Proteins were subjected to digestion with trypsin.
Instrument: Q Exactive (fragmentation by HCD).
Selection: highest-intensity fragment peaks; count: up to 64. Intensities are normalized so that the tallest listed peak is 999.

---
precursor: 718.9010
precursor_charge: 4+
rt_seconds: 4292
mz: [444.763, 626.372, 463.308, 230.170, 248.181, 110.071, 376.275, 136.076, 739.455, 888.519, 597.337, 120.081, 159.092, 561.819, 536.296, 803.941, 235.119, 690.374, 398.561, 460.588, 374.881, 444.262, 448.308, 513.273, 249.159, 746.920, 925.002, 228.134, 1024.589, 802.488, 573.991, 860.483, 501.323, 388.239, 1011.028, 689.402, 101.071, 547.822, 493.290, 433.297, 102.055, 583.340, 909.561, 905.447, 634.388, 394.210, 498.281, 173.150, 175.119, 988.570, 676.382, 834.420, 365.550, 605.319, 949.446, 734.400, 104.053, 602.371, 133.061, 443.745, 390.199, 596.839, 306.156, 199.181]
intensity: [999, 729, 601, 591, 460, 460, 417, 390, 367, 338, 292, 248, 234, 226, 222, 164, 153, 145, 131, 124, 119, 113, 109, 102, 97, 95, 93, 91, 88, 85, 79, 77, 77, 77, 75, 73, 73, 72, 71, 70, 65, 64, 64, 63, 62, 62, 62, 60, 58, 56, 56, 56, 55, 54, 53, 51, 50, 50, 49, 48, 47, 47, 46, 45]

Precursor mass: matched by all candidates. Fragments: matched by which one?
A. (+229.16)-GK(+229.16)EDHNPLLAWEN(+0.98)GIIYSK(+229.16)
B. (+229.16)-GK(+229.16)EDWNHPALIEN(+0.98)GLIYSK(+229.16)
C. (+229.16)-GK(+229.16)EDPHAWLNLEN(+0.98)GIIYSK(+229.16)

Candidate C. Matched b and y fragment ions: 12 for A, 14 for B and 23 for C.

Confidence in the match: 99%
Fragment annotation:
444.763 → b4++
626.372 → y3+
463.308 → y2+
230.170 → intact tag
110.071 → Imm-H
376.275 → y1+
136.076 → Imm-Y
739.455 → y4+
888.519 → b4+
597.337 → b7++
159.092 → Imm-W
561.819 → b6++
536.296 → b10+++
803.941 → b10++
235.119 → internal PH
690.374 → b8++
398.561 → b7+++
460.588 → b8+++
374.881 → b6+++
746.920 → b9++
925.002 → b12++
228.134 → internal LN
1024.589 → y7+
573.991 → b11+++
860.483 → b11++
1011.028 → b14++
493.290 → b5++
102.055 → Imm-E
909.561 → y6+
498.281 → b9+++
605.319 → internal PHAWL
306.156 → internal PHA